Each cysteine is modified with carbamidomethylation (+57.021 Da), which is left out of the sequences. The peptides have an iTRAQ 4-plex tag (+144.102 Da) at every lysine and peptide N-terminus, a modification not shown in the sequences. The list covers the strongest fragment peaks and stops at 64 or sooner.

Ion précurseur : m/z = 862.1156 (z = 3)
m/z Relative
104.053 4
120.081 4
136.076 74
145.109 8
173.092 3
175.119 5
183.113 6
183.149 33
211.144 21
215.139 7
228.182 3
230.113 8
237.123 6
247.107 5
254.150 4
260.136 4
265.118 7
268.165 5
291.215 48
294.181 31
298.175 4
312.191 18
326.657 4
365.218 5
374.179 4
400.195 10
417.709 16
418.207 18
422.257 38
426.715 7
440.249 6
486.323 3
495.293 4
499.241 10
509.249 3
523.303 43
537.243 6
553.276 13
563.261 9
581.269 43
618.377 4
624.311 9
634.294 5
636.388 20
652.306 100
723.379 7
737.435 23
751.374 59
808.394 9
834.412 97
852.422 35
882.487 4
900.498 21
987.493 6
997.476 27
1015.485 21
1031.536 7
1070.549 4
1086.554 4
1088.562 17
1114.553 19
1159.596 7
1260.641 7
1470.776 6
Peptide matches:
1) DGTYAVTYVPLTAGMYTLTMK, confident
Formula: C112[13C]6H186N24[15N]2O34S2
Theoretical neutral mass: 2583.3208 Da
Precursor error: +1.6 ppm
Explained intensity: 91%
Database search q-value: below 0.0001
Protein match: Filamin-B (Flnb, Q80X90)
Measured neutral mass: 2583.325 Da
Fragment annotation:
imm(M) 104.053
imm(Y) 136.076
intact tag 145.109
internal-TA 173.092
internal-PL-28 183.149
internal-PL 211.144
internal-LT 215.139
internal-TAG 230.113
internal-TY-28 237.123
internal-TY-18 247.107
b1 260.136
internal-TY 265.118
y1 291.215
internal-PLT-18 294.181
internal-PLT 312.191
b3-18 400.195
b3 418.207
y2 422.257
internal-PLTAG 440.249
y3 523.303
a4 553.276
b4-18 563.261
b4 581.269
y4-18 618.377
a5 624.311
b5-18 634.294
y4 636.388
b5 652.306
a6 723.379
y5 737.435
b6 751.374
b7-18 834.412
b7 852.422
y6-18 882.487
y6 900.498
a8 987.493
b8-18 997.476
b8 1015.485
y7 1031.536
y8-18 1070.549
a9 1086.554
y8 1088.562
b9 1114.553
y9 1159.596
y10 1260.641
y12 1470.776

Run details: Organism: Mus musculus. The sample: material: sperm; itraq mix: Cmtm4 knockout and wild type. Peptides were produced with trypsin as the protease. The instrument used was Q Exactive.